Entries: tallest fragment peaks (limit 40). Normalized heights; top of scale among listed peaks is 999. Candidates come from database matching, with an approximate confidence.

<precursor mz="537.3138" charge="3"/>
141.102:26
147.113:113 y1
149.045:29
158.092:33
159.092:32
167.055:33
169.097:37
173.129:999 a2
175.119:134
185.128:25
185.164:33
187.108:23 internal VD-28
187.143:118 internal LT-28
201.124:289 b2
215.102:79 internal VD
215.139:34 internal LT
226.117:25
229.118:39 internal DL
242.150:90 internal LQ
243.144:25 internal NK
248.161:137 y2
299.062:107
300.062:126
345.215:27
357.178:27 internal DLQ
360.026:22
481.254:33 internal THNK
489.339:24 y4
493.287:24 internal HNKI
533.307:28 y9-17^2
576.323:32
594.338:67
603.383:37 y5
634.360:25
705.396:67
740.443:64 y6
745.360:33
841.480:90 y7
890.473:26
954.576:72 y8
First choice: SLVDLQLTHNKITK
Conf.: 0.99
Other possibilities: none found
Mods: none; Precursor error: -0.2 ppm; Share of listed intensity explained: 71%; Backbone bonds with an ion: 8 of 13; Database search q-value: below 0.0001; Measured neutral mass: 1608.920 Da

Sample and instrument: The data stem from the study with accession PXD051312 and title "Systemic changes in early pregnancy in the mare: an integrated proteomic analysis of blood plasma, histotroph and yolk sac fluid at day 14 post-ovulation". The sample was prepared from Equus caballus. Protein digestion was performed with trypsin. Fragmentation technique: HCD.